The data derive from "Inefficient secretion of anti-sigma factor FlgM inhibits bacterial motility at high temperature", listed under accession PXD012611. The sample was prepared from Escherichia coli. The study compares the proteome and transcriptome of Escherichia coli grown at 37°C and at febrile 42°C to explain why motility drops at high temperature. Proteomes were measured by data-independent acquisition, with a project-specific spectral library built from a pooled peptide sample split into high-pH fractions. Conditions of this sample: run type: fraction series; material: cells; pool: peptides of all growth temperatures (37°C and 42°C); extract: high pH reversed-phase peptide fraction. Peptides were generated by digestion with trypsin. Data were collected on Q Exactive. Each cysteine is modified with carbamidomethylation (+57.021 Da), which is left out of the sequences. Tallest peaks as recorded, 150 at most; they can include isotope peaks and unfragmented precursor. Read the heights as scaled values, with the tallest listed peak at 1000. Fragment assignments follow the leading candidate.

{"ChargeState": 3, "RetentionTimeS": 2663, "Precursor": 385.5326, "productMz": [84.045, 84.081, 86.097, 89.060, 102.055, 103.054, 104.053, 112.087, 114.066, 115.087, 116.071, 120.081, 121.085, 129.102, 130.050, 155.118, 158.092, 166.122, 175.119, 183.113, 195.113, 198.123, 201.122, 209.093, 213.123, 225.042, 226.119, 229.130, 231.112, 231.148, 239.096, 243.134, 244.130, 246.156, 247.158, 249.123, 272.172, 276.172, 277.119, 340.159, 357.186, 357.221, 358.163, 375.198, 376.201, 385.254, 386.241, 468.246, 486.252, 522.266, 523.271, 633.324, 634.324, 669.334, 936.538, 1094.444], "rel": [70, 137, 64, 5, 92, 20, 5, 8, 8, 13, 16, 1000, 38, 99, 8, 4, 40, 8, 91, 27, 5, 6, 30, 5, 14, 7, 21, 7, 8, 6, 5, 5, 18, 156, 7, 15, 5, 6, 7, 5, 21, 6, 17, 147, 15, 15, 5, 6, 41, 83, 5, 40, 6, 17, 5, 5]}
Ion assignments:
- immonium E-H2O, 84.045
- immonium K-NH3, 84.081
- immonium L/I, 86.097
- immonium E, 102.055
- immonium R-NH3, 112.087
- immonium F, 120.081
- immonium F M+1, 121.085
- y1-NH3, 158.092
- y1, 175.119
- b2-H2O, 226.119
- y2-NH3, 229.130
- internal-IE, 243.134
- b2, 244.130
- y2, 246.156
- y2 M+1, 247.158
- internal-EF-CO, 249.123
- internal-EF, 277.119
- y3-H2O, 357.186
- internal-N(+0.98)IE, 358.163
- y3, 375.198
- y3 M+1, 376.201
- b4-H2O, 468.246
- b4, 486.252
- y4, 522.266
- y4 M+1, 523.271
- b5, 633.324
- b5 M+1, 634.324
- y5, 669.334
Call: KN(+0.98)IEFFEAR (prob. 0.98)
Modified residues: deamidation on N2; Chemical formula: C53H79N13O16; Calculated mass: 1153.5768 Da; Error: -0.7 ppm; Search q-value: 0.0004; Organism: Escherichia coli; Residues whose order the peaks leave open: K1-N2, I3-E4